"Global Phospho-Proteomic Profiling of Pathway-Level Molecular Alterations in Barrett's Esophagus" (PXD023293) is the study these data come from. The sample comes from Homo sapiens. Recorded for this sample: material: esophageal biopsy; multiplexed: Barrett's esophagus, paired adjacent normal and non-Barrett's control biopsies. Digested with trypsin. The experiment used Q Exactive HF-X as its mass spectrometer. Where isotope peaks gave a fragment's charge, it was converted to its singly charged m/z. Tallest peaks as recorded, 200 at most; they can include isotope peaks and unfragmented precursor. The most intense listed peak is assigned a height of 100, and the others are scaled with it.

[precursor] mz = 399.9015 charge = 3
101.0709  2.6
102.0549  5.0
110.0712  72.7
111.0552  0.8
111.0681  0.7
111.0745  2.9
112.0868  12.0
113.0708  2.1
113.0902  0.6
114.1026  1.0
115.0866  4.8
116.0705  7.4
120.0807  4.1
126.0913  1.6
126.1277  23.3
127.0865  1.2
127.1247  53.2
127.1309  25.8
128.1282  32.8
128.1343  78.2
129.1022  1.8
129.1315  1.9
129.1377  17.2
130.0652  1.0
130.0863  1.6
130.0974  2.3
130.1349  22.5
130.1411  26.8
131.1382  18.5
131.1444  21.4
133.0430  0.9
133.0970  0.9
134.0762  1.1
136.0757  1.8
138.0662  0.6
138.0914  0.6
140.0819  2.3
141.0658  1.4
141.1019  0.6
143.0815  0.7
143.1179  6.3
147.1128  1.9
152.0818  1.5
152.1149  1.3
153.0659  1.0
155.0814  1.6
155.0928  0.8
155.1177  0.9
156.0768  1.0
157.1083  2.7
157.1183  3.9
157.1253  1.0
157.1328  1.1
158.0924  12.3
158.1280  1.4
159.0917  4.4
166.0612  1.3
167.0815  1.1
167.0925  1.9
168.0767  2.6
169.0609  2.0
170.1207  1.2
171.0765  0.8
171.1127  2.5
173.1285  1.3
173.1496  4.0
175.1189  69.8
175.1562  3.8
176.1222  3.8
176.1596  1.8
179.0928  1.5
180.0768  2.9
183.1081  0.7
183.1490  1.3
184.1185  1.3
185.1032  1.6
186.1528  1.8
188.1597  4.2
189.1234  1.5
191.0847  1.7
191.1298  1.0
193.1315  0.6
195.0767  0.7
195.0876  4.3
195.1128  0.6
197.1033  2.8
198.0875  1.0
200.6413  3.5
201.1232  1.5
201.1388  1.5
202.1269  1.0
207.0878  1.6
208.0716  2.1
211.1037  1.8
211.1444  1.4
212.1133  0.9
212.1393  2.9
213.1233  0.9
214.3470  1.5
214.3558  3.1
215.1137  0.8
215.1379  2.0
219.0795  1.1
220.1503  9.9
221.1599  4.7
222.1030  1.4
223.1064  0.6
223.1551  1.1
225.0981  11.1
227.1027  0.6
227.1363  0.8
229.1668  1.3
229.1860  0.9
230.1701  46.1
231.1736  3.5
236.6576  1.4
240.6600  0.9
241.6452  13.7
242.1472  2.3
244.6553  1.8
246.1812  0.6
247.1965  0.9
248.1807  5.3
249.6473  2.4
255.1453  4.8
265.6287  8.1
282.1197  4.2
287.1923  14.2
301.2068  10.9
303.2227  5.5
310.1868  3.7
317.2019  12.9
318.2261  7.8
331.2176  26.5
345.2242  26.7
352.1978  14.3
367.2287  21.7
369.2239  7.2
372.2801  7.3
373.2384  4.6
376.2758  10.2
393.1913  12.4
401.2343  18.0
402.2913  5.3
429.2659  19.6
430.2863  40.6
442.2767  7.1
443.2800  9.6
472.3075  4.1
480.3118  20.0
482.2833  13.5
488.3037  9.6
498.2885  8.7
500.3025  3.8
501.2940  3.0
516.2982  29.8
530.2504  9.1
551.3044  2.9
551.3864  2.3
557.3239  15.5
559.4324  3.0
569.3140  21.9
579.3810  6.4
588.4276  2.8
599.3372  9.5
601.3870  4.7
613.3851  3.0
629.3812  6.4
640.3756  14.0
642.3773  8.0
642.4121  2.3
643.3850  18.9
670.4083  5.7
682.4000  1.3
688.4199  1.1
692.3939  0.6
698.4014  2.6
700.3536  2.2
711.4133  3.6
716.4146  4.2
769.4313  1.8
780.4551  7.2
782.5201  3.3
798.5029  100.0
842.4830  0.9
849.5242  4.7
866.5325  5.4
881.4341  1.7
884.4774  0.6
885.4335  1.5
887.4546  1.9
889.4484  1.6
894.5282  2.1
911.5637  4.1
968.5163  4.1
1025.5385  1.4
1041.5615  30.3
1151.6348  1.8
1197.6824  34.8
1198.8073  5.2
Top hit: (tmt)-AQSLSHGLR (near certain, 99%)
PTMs: a TMT 6/10/11-plex tag on the N-terminus
Chemical formula: C48[13C]4H89N16[15N]O15
Mass error: -0.2 ppm
From protein: Protein-tyrosine kinase 6 (PTK6, Q13882)
Protein positions: 157-165
Residues the ladder does not order: G7-L8
Ions assigned: 128.1343 tag reporter; 110.0712 Imm-H; 175.1189 y_1; 127.1247 tag reporter; 230.1701 whole tag; 1197.6824 precursor; 128.1282 tag reporter; 516.2982 b_3; 130.1411 tag reporter; 345.2242 y_3; 127.1309 tag reporter; 126.1277 tag reporter; 130.1349 tag reporter; 569.3140 y_5; 131.1444 tag reporter; 429.2659 b_2; 131.1382 tag reporter; 129.1377 tag reporter; 241.6452 y_4++; 482.2833 y_4; 158.0924 y_1-NH3; 112.0868 Imm-R-NH3; 301.2068 b_1; 488.3037 a_3; 498.2885 b_3-H2O; 629.3812 b_4; 601.3870 a_4; 716.4146 b_5; 282.1197 SHG internal; 176.1222 y_1 isotope; 231.1736 whole tag isotope; 111.0745 Imm-H isotope; 551.3044 y_5-H2O; 157.1083 y_1-H2O; 698.4014 b_5-H2O; 101.0709 Imm-Q; 242.1472 y_4++ isotope; 129.1315 tag reporter; 769.4313 y_7; 682.4000 y_6; 688.4199 a_5; 113.0902 Imm-R-NH3 isotope